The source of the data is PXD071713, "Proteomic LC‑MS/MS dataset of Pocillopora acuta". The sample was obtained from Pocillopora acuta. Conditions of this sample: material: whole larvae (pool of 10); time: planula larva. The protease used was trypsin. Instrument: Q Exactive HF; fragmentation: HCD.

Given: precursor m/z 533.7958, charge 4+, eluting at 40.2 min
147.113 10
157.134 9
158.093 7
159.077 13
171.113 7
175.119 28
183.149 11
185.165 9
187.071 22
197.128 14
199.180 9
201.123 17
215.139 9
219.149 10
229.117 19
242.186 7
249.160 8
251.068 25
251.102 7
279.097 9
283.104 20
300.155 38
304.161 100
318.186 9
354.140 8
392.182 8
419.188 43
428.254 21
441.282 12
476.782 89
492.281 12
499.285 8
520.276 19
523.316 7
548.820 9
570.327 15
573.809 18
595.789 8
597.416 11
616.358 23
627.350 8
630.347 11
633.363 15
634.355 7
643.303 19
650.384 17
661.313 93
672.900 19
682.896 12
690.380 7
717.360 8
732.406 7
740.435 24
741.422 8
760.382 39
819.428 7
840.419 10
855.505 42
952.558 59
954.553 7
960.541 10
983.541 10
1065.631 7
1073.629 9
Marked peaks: y1 (175.119), y2 (304.161), y3 (419.188), y5 (661.313), y6 (760.382), b2 (187.071), b3 (300.155), b4 (428.254), b5 (499.285), b6 (570.327), b7 (627.350), b8 (740.435), b10 (983.541), b10 2+ (492.281), b11 2+ (573.809), b12 2+ (630.347), y1-NH3 (158.093), y5-H2O (643.303), a2 (159.077), internal-GL (171.113), internal-VE-CO (201.123), internal-VE (229.117), internal-LK (242.186), internal-DY-CO (251.102), internal-DY (279.097), internal-DYL (392.182), internal-LKDY (520.276)
Suggested sequence: DALKAAGLKDYLLVELDER - almost certain, 99%
Mods: none; Share of listed intensity explained: 53%; Backbone bonds with an ion: 15 of 18; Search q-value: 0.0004; Protein: Glutaredoxin-2, mitochondrial (pdam_00015247, A0A3M6UI22); Position in protein: 65-83; Neutral mass: 2131.154 Da; Stretches of unproven order: D1-A2, K9-D10, E15-L16